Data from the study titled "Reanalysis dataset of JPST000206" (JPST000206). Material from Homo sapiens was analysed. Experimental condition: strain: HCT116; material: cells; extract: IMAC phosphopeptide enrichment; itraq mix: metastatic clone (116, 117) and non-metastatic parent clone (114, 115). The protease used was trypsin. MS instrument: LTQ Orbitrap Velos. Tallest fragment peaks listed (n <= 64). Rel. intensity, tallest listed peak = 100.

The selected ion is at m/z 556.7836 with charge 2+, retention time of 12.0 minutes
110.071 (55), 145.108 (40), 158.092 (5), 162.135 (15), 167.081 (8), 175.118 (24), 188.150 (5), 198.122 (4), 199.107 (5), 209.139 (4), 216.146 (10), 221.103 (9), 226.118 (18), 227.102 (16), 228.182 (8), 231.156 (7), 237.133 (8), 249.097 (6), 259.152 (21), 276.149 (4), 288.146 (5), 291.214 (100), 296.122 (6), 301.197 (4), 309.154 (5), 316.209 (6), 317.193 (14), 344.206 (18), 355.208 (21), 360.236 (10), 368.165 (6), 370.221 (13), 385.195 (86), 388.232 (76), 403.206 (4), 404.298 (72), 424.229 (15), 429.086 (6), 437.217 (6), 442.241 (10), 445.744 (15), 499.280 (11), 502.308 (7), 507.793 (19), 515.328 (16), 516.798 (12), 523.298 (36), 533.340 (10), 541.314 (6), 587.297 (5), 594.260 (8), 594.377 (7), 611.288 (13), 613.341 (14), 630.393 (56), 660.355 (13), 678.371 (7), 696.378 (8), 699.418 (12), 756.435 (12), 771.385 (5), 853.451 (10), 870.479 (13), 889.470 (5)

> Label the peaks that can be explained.
y1 291.21, y2 404.30, y3 533.34, y4 630.39, b1 259.15, y3-H2O 515.33, y5-H3PO4 699.42, y6-H3PO4 756.44, b3-H3PO4 385.20, b5-H3PO4 611.29, a1 231.16, parent-H3PO4 2+ 507.79, intact tag 145.11

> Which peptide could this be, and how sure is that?
  (itraq4)-NGS(ph)PEIK(itraq4): 0.99

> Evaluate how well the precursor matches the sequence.
Calc. m/z 556.7832, error +0.7 ppm.

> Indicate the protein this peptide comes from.
Histone-lysine N-methyltransferase NSD2 (NSD2, O96028), residues 119 to 125.